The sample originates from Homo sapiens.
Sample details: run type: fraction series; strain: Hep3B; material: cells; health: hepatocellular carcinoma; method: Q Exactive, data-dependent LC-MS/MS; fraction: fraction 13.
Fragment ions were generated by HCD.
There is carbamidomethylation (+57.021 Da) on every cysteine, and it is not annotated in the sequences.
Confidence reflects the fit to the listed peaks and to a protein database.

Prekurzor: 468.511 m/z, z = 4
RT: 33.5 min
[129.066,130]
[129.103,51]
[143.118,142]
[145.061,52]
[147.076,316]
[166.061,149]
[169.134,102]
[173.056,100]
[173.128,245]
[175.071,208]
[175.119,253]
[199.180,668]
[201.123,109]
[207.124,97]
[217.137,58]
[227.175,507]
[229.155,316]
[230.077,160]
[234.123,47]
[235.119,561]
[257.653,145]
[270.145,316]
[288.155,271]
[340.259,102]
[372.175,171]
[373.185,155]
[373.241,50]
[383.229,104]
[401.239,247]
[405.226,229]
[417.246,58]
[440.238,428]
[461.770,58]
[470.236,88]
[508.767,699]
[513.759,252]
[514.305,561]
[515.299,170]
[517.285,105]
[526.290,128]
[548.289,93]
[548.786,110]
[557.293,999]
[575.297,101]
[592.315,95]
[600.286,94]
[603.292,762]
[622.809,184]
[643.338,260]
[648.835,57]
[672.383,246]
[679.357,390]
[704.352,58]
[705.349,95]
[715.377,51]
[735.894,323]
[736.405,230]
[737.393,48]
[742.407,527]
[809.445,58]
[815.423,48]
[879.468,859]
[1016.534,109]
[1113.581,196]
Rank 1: SSLIILMPHHVEPLER
Estimated probability: 0.99
Modifications: none | Elemental formula: C84H139N23O23S | Calculated monoisotopic mass: 1870.0135 Da | Matched intensity: 68% | Bonds covered: 12 of 15 | From protein: Serpin H1 (SERPINH1, P50454) | Protein positions: 265-280 | Protein's organism: Homo sapiens | Observed mass: 1870.015 Da
Peaks accounted for:
147.076,a2
173.128,int. SL-CO
175.071,b2
175.119,y1
199.180,int. LI-CO
201.123,int. SL
207.124,int. PH-CO
227.175,int. LI
235.119,int. PH
257.653,y4 2+
270.145,b3-H2O
288.155,b3
340.259,int. LII
372.175,int. PHH
373.241,a4
383.229,b4-H2O
401.239,b4
417.246,y3
440.238,y7 2+
508.767,y8 2+
514.305,y4
548.289,y9-H2O 2+
548.786,y9-NH3 2+
557.293,y9 2+
600.286,int. PHHVE
622.809,y10 2+
643.338,y5
735.894,y12 2+
742.407,y6
879.468,y7
1016.534,y8
1113.581,y9